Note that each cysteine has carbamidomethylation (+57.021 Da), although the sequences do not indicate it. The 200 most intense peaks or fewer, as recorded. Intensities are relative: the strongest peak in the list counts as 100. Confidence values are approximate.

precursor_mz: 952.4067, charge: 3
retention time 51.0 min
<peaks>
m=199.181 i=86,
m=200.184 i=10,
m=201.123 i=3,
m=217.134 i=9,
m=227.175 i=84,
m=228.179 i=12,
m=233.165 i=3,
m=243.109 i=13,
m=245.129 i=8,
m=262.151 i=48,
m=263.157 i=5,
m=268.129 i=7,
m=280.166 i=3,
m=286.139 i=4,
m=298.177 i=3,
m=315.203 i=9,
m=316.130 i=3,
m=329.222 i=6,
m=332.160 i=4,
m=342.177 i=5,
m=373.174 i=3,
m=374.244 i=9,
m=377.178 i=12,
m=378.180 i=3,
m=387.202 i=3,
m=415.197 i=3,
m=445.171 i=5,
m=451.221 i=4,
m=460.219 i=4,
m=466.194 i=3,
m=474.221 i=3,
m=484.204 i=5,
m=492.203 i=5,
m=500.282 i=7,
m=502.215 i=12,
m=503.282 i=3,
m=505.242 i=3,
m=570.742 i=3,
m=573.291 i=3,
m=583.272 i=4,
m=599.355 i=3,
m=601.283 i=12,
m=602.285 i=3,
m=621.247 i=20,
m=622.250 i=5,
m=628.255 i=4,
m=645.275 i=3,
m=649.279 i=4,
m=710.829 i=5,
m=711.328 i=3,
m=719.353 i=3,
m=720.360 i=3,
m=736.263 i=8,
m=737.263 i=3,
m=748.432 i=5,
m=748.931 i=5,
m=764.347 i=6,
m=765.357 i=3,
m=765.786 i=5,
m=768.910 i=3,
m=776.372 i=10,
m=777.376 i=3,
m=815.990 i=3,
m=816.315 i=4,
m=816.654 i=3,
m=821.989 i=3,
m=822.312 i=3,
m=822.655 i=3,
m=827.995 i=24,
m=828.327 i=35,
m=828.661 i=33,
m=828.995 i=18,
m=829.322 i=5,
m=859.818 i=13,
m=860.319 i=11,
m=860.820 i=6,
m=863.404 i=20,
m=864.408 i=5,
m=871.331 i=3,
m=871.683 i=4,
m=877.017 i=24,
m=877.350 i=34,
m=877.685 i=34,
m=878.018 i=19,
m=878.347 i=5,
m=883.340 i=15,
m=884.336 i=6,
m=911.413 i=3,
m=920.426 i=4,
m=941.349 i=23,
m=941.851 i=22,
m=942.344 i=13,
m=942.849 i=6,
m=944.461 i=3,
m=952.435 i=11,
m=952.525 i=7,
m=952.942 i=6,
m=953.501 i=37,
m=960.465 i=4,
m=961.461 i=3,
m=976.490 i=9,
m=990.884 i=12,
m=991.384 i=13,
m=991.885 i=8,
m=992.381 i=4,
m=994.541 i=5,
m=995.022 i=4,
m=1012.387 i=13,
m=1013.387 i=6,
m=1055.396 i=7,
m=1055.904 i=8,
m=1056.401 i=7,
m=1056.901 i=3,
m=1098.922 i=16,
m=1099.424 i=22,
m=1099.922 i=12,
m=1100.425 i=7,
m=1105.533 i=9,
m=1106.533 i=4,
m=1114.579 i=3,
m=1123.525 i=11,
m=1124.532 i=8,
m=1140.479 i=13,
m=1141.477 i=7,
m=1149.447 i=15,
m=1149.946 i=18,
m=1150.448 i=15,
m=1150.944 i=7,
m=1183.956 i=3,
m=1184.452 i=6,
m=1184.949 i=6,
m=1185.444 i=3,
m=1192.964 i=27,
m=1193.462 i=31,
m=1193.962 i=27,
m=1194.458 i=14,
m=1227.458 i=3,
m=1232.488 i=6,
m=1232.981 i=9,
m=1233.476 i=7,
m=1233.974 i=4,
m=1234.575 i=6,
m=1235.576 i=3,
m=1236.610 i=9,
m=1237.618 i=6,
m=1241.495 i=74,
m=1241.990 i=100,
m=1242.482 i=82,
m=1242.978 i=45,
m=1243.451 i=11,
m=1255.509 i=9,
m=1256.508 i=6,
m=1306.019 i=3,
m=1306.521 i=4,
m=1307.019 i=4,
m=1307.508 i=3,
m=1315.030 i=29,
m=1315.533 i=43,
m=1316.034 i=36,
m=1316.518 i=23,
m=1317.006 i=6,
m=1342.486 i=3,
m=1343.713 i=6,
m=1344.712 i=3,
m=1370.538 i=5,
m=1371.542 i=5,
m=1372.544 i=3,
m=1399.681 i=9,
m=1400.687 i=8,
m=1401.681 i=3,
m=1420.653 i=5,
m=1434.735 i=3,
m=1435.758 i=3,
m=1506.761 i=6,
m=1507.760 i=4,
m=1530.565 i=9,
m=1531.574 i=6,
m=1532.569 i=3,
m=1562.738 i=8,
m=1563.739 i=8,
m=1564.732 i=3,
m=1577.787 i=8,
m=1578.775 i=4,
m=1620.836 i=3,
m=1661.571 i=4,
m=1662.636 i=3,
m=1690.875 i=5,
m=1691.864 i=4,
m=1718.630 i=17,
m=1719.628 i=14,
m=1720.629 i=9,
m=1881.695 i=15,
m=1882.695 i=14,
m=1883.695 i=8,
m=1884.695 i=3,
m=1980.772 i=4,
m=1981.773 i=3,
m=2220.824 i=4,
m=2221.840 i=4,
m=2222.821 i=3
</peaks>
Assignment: IIFPSTSEVYGMCDDKEFDEDDSR 99%
Modifications: only the fixed ones
Chemical formula: C121H179N29O47S2
Calculated mass: 2854.1950 Da
Precursor error: +1.2 ppm
Explained intensity: 76%
Backbone bonds with an ion: 19 of 23
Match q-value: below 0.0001
Marked peaks: 199.18 is a2 | 200.18 is a2 isotope | 227.18 is b2 | 228.18 is b2 isotope | 245.13 is y2-NH3 | 262.15 is y2 | 263.16 is y2 isotope | 268.13 is int PST-H2O | 286.14 is int PST | 332.16 is int FPS | 373.17 is int DKE | 374.24 is b3 | 377.18 is y3 | 378.18 is y3 isotope | 492.20 is y4 | 502.22 is int PSTSE | 570.74 is y9^2 | 601.28 is int PSTSEV | 602.29 is int PSTSEV isotope | 621.25 is y5 | 622.25 is y5 isotope | 628.26 is y10^2 | 765.79 is y12^2 | 828.00 is y21^3 | 828.33 is y21^3 isotope | 828.66 is y21^3 2nd isotope | 829.00 is y21^3 3rd isotope | 859.82 is y14^2 | 860.32 is y14^2 isotope | 860.82 is y14^2 2nd isotope | 877.02 is y22^3 | 877.35 is y22^3 isotope | 877.69 is y22^3 2nd isotope | 878.02 is y22^3 3rd isotope | 883.34 is y7 | 884.34 is y7 isotope | 941.35 is y15^2 | 941.85 is y15^2 isotope | 942.34 is y15^2 2nd isotope | 942.85 is y15^2 3rd isotope | 990.88 is y16^2 | 991.38 is y16^2 isotope | 991.89 is y16^2 2nd isotope | 992.38 is y16^2 3rd isotope | 1012.39 is y8 | 1013.39 is y8 isotope | 1055.40 is y17^2 | 1055.90 is y17^2 isotope | 1056.40 is y17^2 2nd isotope | 1056.90 is y17^2 3rd isotope | 1098.92 is y18^2 | 1099.42 is y18^2 isotope | 1099.92 is y18^2 2nd isotope | 1100.43 is y18^2 3rd isotope | 1140.48 is y9 | 1141.48 is y9 isotope | 1149.45 is y19^2 | 1149.95 is y19^2 isotope | 1150.45 is y19^2 2nd isotope | 1150.94 is y19^2 3rd isotope | 1183.96 is y20-H2O^2 | 1184.45 is y20-NH3^2 | 1184.95 is y20-NH3^2 isotope | 1185.44 is y20-NH3^2 2nd isotope | 1192.96 is y20^2 | 1193.46 is y20^2 isotope | 1193.96 is y20^2 2nd isotope | 1194.46 is y20^2 3rd isotope | 1232.49 is y21-H2O^2 | 1232.98 is y21-H2O^2 isotope | 1233.48 is y21-H2O^2 2nd isotope | 1233.97 is y21-H2O^2 3rd isotope | 1241.50 is y21^2 | 1241.99 is y21^2 isotope | 1242.48 is y21^2 2nd isotope | 1242.98 is y21^2 3rd isotope | 1255.51 is y10 | 1256.51 is y10 isotope | 1306.02 is y22-H2O^2 | 1306.52 is y22-H2O^2 isotope | 1307.02 is y22-H2O^2 2nd isotope | 1307.51 is y22-H2O^2 3rd isotope | 1315.03 is y22^2 | 1315.53 is y22^2 isotope | 1316.03 is y22^2 2nd isotope | 1316.52 is y22^2 3rd isotope | 1370.54 is y11 | 1371.54 is y11 isotope | 1372.54 is y11 2nd isotope | 1530.57 is y12 | 1531.57 is y12 isotope | 1532.57 is y12 2nd isotope | 1718.63 is y14 | 1719.63 is y14 isotope | 1720.63 is y14 2nd isotope | 1881.70 is y15 | 1882.70 is y15 isotope | 1883.70 is y15 2nd isotope | 1884.70 is y15 3rd isotope | 1980.77 is y16 | 1981.77 is y16 isotope

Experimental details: The analysed material came from Photorhabdus laumondii. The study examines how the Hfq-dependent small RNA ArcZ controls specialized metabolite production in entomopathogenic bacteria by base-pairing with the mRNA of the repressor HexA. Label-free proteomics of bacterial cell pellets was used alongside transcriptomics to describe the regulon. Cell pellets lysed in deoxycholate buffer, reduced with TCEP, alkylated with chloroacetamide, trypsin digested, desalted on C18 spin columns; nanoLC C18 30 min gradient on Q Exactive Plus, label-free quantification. The protease here was trypsin.